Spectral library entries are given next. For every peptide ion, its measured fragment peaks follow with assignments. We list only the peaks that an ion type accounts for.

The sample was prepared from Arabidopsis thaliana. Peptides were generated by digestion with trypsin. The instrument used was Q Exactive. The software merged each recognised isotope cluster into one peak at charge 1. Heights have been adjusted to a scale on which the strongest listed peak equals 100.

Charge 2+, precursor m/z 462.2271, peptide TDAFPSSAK
120.080 8 immonium F
129.102 29 y1-H2O
130.086 7 y1-NH3
147.112 6 y1
189.086 29 a2
201.122 13 y2-NH3
217.081 75 b2
270.107 7 b3-H2O
288.118 31 b3
453.709 28 precursor-NH3^2
489.265 100 y5
636.331 27 y6
707.366 89 y7
822.396 5 y8
ID confidence: confident

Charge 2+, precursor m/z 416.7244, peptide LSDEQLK
129.103 10 y1-H2O
130.087 7 y1-NH3
147.113 19 y1
173.129 13 a2
201.124 5 b2
260.197 7 y2
373.137 3 int. DEQ
460.170 7 int. SDEQ
517.300 12 y4
632.325 25 y5
719.360 100 y6
ID confidence: confident